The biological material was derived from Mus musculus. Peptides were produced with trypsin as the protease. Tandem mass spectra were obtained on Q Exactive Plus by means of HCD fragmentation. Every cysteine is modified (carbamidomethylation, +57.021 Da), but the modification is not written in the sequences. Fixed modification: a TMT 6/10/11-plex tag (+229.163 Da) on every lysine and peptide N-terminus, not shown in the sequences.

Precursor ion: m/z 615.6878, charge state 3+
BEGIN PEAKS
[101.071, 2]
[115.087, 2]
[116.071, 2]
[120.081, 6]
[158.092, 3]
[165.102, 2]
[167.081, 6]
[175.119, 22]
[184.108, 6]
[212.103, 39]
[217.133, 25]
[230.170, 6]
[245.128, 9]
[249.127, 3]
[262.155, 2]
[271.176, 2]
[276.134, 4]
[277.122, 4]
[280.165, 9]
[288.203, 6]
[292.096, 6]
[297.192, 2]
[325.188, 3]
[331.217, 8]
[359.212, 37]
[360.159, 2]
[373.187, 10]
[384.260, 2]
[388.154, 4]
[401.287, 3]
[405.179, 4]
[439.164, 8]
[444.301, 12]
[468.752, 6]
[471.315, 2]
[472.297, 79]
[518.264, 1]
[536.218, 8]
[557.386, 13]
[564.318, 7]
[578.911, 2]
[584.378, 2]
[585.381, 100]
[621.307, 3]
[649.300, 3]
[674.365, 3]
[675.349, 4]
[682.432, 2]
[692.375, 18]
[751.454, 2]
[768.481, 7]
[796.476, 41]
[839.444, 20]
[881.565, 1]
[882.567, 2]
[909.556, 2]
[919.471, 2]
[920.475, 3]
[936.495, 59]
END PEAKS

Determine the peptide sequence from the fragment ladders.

Precursor (3+) at m/z 615.6878: neutral mass 1844.042 Da.

y ions read from the C-terminal end; the starting point is water plus a proton (19.018):
y1 175.119: +156.101 = R
y2 288.203: +113.084 = L/I
y3 401.287: +113.084 = L/I
y4 564.318: +163.031 = M(+31.99)
y5 692.375: +128.057 = Q
y6 839.444: +147.069 = F
y7 936.495: +97.051 = P
Gap from the last y ion to MH+: 908.55 = a stretch that the mass alone does not identify

b ladder (N-terminus first), start = proton (1.007):
b1 359.212: +358.205 = E with the terminal +229.16
b2 472.297: +113.085 = L/I
b3 585.381: +113.084 = L/I
b4 682.432: +97.051 = P
b5 796.476: +114.044 = N
b6 909.556: +113.080 = L/I

The assignment is ELIPNIPFQM[Dioxidation]LLR, and calculation gives its mass as 1844.043 Da. These steps cannot tell L from I.

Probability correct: 90%
What each peak is: {"101.071": "immonium Q", "120.081": "immonium F", "158.092": "y1-NH3+", "175.119": "y1+", "184.108": "int(PN-CO)", "212.103": "int(PN)", "217.133": "int(PF-CO)", "230.170": "tag ion", "245.128": "int(PF)", "249.127": "int(M[Dioxidation]L-CO)", "271.176": "y2-NH3+", "276.134": "int(FQ)", "277.122": "int(M[Dioxidation]L)", "288.203": "y2+", "292.096": "int(QM[Dioxidation])", "325.188": "int(IPN)", "331.217": "a1+", "359.212": "b1+", "373.187": "int(PFQ)", "384.260": "y3-NH3+", "401.287": "y3+", "405.179": "int(QM[Dioxidation]L)", "439.164": "int(FQM[Dioxidation])", "444.301": "a2+", "468.752": "y7++", "472.297": "b2+", "518.264": "int(QM[Dioxidation]LL)", "536.218": "int(PFQM[Dioxidation])", "557.386": "a3+", "564.318": "y4+", "585.381": "b3+", "649.300": "int(PFQM[Dioxidation]L)", "675.349": "y5-NH3+", "682.432": "b4+", "692.375": "y5+", "768.481": "a5+", "796.476": "b5+", "839.444": "y6+", "881.565": "a6+", "909.556": "b6+", "919.471": "y7-NH3+", "920.475": "y7-NH3+ isotope", "936.495": "y7+"}